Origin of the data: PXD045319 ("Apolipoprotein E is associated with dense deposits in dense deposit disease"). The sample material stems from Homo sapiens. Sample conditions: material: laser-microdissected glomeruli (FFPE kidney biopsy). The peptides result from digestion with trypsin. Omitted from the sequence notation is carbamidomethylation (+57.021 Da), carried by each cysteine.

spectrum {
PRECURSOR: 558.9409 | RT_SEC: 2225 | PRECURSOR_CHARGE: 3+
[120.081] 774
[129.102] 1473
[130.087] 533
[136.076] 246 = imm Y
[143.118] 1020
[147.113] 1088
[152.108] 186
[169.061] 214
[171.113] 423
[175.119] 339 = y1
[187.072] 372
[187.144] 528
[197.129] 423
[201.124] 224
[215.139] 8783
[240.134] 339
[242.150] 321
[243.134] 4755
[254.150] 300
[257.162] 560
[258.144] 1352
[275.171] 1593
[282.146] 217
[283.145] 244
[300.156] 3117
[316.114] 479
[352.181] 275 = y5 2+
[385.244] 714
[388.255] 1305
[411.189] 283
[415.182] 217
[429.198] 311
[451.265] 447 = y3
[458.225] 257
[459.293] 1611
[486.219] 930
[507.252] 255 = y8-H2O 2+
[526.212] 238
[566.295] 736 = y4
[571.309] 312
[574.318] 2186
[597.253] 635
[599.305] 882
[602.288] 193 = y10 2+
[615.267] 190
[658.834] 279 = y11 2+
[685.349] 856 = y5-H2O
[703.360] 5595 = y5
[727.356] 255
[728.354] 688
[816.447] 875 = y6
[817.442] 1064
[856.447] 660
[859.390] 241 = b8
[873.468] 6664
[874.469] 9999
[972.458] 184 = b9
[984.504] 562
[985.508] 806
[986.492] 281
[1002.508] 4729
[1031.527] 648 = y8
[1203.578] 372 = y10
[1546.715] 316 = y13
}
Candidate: KDDLGDTNLHDYLR
Reliability: 99%
Modified residues: none
Error: -0.0 ppm
Intensity explained: 15%
Bond coverage: 9 of 13
Protein: GTPase IMAP family member 4 (GIMAP4, Q9NUV9)
Species: Homo sapiens
Residues the ladder does not order: G5-D6, T7-N8, Y12-L13